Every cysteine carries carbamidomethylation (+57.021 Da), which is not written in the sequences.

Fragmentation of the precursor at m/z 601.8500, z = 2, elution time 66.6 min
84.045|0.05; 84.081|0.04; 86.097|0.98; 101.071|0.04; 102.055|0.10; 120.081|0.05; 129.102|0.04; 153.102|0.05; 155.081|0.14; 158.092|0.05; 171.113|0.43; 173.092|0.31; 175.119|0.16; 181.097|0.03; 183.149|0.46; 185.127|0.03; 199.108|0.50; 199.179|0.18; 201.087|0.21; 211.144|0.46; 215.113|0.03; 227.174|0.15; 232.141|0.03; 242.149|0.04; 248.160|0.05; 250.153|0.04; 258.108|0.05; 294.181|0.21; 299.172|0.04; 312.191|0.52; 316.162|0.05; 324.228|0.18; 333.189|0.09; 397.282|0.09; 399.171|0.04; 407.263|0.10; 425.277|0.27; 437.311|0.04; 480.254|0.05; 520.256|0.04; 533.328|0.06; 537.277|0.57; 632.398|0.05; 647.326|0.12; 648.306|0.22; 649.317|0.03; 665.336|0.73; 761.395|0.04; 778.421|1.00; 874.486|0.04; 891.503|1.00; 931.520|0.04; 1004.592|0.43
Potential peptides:
1) TPILIQGFTGR, confident
Theoretical neutral mass: 1201.6819 Da
Mass error: +2.9 ppm
Residues the ladder does not order: T1-P2
What each peak is:
84.045|0.05 = Imm-Q-NH3; 84.081|0.04 = none; 86.097|0.98 = Imm-L/I; 101.071|0.04 = Imm-Q; 102.055|0.10 = none; 120.081|0.05 = Imm-F; 129.102|0.04 = none; 153.102|0.05 = none; 155.081|0.14 = none; 158.092|0.05 = y1-NH3; 171.113|0.43 = a2; 173.092|0.31 = none; 175.119|0.16 = y1; 181.097|0.03 = b2-H2O; 183.149|0.46 = internal PI-CO; 185.127|0.03 = none; 199.108|0.50 = b2; 199.179|0.18 = internal IL-CO; 201.087|0.21 = none; 211.144|0.46 = internal PI; 215.113|0.03 = y2-NH3; 227.174|0.15 = internal IL; 232.141|0.03 = y2; 242.149|0.04 = internal IQ; 248.160|0.05 = none; 250.153|0.04 = none; 258.108|0.05 = none; 294.181|0.21 = b3-H2O; 299.172|0.04 = internal IQG; 312.191|0.52 = b3; 316.162|0.05 = y3-NH3; 324.228|0.18 = internal PIL; 333.189|0.09 = y3; 397.282|0.09 = a4; 399.171|0.04 = none; 407.263|0.10 = b4-H2O; 425.277|0.27 = b4; 437.311|0.04 = internal PILI; 480.254|0.05 = y4; 520.256|0.04 = y5-NH3; 533.328|0.06 = none; 537.277|0.57 = y5; 632.398|0.05 = none; 647.326|0.12 = y6-H2O; 648.306|0.22 = y6-NH3; 649.317|0.03 = none; 665.336|0.73 = y6; 761.395|0.04 = y7-NH3; 778.421|1.00 = y7; 874.486|0.04 = y8-NH3; 891.503|1.00 = y8; 931.520|0.04 = none; 1004.592|0.43 = y9

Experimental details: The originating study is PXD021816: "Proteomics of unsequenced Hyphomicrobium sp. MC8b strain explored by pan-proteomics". The origin of the sample is Hyphomicrobium sp. MC8b. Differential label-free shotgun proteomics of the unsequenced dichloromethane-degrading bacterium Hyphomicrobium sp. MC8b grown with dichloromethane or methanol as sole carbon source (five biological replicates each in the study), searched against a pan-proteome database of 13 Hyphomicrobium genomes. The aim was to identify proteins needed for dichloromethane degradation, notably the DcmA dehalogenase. Proteins were proteolysed with trypsin. Tandem mass spectra were obtained on Q Exactive HF.